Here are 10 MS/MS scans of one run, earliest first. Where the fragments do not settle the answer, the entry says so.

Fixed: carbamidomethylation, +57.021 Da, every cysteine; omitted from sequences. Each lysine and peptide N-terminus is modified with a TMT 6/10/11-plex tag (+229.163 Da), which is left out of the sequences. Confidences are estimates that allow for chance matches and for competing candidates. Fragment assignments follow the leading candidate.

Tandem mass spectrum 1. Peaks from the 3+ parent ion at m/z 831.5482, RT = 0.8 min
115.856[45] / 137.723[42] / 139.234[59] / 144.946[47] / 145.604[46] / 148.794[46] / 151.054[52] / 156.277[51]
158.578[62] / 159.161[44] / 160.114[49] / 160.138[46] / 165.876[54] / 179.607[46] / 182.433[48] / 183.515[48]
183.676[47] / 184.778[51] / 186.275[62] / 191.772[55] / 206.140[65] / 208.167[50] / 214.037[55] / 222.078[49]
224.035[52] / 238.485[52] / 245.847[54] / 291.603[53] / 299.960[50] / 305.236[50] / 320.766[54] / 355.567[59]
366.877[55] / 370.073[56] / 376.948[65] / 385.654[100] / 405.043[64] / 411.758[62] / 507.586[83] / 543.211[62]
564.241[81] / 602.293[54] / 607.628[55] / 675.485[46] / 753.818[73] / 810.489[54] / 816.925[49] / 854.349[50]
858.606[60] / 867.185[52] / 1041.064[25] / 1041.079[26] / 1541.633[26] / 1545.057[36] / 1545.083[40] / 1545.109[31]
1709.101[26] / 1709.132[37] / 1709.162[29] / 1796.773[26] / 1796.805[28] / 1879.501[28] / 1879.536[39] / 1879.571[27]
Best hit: no peptide assigned

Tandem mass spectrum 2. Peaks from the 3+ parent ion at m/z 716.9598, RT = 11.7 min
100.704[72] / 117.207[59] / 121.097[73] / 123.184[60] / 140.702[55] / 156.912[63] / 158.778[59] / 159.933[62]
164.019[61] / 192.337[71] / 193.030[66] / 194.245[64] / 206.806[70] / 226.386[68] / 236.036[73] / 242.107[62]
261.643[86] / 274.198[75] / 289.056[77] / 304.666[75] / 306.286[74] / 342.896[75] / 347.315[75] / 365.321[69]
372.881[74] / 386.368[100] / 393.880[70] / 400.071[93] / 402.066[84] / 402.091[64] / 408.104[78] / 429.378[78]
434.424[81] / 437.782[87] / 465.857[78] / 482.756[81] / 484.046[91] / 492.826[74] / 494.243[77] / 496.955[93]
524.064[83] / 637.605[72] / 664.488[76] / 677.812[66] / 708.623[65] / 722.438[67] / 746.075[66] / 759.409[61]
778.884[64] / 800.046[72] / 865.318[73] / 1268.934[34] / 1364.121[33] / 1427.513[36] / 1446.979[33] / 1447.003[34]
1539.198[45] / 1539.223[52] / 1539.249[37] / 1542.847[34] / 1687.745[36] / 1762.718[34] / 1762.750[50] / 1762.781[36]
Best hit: no confident match

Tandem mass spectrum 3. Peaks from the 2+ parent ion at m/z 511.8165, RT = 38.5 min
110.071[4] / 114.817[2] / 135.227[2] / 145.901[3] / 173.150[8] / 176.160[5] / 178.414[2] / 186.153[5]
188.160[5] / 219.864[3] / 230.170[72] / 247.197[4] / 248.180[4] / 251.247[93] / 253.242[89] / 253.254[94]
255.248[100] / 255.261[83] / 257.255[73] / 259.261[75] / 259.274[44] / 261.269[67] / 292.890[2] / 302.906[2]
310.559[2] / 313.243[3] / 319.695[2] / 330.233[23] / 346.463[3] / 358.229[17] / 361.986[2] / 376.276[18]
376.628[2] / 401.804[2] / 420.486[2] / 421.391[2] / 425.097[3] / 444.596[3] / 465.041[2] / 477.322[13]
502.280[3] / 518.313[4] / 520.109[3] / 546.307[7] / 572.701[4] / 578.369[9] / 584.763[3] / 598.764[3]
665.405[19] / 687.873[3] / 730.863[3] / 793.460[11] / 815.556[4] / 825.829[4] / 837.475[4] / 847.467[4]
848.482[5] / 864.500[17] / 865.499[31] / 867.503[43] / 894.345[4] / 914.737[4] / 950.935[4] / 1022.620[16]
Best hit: not identified

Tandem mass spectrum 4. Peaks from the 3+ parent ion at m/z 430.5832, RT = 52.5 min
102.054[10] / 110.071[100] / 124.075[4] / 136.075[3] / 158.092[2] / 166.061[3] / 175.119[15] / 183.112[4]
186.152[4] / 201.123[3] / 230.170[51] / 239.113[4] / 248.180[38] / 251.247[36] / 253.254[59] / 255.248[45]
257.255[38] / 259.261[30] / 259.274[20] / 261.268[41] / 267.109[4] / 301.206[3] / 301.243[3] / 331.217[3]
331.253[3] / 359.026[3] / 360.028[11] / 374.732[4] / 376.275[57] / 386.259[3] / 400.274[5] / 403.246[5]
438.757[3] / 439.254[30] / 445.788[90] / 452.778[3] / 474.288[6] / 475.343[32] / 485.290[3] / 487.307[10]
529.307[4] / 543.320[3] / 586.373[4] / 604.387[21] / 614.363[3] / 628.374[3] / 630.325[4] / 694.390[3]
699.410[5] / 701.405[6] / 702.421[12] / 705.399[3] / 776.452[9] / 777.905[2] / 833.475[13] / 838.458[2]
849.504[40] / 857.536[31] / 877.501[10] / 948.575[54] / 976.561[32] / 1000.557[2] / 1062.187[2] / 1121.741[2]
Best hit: unknown

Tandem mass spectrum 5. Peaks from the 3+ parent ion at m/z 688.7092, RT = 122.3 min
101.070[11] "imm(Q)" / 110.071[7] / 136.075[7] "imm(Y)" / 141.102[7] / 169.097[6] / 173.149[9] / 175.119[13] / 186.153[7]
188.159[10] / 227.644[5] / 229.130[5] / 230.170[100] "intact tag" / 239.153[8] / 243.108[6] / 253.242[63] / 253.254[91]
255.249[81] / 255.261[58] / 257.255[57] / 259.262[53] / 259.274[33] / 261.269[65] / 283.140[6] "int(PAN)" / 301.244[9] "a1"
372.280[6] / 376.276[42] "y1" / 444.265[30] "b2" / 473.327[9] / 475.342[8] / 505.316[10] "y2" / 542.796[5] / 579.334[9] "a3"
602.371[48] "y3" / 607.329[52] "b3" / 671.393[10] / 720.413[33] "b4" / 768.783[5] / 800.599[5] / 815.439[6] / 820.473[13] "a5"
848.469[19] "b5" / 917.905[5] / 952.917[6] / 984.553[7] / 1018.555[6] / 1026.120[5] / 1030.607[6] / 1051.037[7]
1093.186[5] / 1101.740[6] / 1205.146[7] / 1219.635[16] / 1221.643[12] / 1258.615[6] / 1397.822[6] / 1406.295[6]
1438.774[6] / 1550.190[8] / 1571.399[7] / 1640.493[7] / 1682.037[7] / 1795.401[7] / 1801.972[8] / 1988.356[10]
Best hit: VDYIQPANQGFPEK [90%]
Modified residues: only the fixed ones
Monoisotopic mass: 2063.1093 Da
Backbone bonds with an ion: 7 of 13
From protein: Staphylococcal nuclease domain-containing protein 1 (MGAL_10B092222A, A0A8B6CGD1)

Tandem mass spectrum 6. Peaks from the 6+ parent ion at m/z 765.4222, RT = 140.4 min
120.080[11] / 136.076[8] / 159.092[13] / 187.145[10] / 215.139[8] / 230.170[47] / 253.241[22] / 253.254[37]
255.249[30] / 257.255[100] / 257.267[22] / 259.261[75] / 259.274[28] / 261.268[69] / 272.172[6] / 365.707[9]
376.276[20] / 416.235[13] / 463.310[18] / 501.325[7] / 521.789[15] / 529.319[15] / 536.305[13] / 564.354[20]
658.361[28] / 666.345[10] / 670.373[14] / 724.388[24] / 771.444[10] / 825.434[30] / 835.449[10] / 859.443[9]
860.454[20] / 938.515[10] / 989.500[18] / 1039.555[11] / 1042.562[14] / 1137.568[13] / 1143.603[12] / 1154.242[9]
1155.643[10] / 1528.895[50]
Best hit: no confident match

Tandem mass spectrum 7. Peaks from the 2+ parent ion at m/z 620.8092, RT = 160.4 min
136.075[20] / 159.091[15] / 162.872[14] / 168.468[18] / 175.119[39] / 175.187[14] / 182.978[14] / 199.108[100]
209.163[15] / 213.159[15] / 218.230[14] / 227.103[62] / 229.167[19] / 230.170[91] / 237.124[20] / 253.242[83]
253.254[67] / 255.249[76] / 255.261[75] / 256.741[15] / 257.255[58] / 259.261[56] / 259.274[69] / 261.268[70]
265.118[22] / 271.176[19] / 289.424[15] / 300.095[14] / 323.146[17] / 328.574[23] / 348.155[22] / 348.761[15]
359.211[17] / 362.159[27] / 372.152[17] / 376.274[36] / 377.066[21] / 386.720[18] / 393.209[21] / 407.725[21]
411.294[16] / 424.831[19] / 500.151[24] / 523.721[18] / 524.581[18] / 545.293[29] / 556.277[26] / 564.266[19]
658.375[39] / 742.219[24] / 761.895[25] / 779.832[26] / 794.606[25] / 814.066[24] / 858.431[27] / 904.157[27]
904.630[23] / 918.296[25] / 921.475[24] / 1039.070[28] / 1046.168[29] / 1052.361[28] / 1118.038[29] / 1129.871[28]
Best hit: no reliable match

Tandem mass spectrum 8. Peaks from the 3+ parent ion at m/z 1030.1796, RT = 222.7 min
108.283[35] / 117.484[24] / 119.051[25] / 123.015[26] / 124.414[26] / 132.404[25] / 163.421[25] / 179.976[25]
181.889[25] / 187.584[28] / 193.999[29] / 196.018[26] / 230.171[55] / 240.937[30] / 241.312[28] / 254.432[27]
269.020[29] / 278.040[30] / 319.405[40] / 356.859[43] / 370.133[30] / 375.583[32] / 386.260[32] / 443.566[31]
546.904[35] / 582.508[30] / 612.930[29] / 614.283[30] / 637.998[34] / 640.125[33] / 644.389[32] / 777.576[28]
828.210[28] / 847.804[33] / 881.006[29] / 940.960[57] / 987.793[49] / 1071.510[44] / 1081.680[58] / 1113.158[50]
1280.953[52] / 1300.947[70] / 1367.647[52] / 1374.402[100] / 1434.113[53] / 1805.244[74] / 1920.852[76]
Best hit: unidentified

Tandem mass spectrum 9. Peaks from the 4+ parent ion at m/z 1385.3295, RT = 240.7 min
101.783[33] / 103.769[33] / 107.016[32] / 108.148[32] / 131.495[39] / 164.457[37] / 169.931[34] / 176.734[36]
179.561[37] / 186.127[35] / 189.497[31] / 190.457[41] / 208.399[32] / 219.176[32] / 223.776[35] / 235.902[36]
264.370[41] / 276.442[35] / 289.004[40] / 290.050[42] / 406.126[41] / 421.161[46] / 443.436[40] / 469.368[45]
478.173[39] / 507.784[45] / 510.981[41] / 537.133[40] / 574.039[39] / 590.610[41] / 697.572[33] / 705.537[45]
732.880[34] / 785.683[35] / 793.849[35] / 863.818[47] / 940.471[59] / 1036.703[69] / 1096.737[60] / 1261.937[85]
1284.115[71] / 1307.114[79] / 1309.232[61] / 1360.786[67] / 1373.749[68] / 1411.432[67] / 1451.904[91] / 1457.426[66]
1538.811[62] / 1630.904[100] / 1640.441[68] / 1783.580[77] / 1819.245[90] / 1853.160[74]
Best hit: unknown

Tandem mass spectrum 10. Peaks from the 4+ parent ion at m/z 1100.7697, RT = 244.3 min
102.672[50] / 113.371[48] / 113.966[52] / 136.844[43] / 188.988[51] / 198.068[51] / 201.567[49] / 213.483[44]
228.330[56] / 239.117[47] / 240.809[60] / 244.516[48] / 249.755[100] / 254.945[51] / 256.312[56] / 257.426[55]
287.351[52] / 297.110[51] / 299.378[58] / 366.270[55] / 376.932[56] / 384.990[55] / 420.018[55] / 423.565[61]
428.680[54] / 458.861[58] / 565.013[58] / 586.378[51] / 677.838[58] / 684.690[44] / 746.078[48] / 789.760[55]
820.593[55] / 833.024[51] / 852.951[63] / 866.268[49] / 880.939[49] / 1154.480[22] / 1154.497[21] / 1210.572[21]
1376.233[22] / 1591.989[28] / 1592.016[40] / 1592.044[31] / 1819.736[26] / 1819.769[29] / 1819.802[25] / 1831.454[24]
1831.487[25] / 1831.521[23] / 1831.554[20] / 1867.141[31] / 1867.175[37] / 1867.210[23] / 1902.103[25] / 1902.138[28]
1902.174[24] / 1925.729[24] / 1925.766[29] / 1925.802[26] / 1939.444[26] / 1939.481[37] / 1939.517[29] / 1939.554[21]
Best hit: unknown

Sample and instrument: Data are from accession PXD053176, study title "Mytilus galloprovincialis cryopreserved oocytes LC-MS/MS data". The material is from Mytilus galloprovincialis. Sample conditions: material: oocytes; multiplexed conditions: seawater control, DMSO 1.5 M, ethylene glycol 1.5 M, each cryoprotectant with flash freezing or monitored slow freezing; fraction: 4. Enzyme used for proteolysis: trypsin. The peptides were measured on LTQ Orbitrap Elite.